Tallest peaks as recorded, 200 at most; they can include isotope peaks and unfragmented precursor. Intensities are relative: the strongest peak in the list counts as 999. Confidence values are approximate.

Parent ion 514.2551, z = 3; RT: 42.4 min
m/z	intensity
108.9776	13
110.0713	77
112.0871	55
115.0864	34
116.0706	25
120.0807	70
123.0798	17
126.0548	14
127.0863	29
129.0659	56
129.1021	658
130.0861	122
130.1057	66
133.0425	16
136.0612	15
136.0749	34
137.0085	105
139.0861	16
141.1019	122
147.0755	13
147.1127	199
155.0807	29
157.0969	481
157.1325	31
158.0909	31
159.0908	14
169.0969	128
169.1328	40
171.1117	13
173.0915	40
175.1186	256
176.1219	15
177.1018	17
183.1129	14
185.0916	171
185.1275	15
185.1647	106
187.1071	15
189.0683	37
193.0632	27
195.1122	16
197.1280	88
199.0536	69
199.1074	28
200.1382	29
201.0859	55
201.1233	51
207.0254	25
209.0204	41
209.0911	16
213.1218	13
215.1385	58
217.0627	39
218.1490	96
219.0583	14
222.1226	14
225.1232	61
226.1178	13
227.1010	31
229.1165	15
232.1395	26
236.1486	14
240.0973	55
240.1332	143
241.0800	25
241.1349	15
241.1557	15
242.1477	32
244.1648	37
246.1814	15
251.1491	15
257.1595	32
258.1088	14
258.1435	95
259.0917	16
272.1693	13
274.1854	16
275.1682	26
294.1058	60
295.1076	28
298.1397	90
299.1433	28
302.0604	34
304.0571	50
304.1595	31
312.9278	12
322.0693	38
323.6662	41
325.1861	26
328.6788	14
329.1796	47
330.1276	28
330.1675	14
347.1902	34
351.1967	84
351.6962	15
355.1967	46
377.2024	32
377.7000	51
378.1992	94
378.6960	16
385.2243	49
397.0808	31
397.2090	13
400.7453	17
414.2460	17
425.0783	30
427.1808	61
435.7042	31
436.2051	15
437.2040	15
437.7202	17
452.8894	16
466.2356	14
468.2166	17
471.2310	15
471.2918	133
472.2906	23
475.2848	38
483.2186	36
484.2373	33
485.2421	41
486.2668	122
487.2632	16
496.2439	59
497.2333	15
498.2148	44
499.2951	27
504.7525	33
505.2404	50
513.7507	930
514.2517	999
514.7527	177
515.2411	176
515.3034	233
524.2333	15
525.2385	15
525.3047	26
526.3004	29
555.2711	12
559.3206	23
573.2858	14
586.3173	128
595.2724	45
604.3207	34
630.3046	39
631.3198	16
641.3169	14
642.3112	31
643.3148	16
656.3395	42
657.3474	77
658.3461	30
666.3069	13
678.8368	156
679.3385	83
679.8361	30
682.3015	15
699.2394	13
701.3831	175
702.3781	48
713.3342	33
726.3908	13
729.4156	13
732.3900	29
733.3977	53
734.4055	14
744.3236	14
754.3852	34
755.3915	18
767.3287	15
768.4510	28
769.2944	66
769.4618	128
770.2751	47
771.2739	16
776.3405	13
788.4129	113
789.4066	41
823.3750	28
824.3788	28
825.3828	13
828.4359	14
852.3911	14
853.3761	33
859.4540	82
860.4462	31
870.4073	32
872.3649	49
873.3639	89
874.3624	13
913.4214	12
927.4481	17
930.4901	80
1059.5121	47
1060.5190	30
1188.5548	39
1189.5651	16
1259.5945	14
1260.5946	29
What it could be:
* SPPAEEAASPEKEAK, 99%
Calculated mass: 1539.7417 Da; Mass error: +1.2 ppm; Bonds covered: 14 of 14; Measured neutral mass: 1539.743 Da; Order not shown by the fragments: none
Identified fragments:
  129.10 y1-H2O
  130.09 y1-NH3
  130.11 y1-H2O iso1
  147.11 y1
  157.10 a2
  185.09 b2
  200.14 y2-H2O
  201.12 y2-NH3
  218.15 y2
  298.14 internal PAE
  299.14 internal PAE iso1
  329.18 y3-H2O
  330.13 internal AEE
  330.17 y3-NH3
  347.19 y3
  351.20 y6++
  351.70 y6++ iso1
  355.20 internal PEK
  427.18 internal PAEE
  452.89 y13+++
  475.28 y4
  484.24 internal PEKE
  485.24 y14+++
  498.21 internal PAEEA
  514.25 precursor+++
  524.23 internal PPAEE
  586.32 y5-H2O
  595.27 internal PPAEEA
  604.32 y5
  630.30 y12++
  678.84 y13++
  679.34 y13++ iso1
  679.84 y13++ iso2
  682.30 b7
  701.38 y6
  788.41 y7
  859.45 y8
  930.49 y9
  1059.51 y10
  1060.52 y10 iso1
  1188.55 y11
  1189.57 y11 iso1
  1259.59 y12

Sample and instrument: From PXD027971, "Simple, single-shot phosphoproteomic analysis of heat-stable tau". Species listed for the study: Macaca mulatta and Rattus norvegicus. Sample conditions: material: dorsolateral prefrontal cortex; time: 28.6 years of age; age group: aged; extract: heat-stable fraction, total lysate (unenriched). Digestion: trypsin. Data were collected on Q Exactive.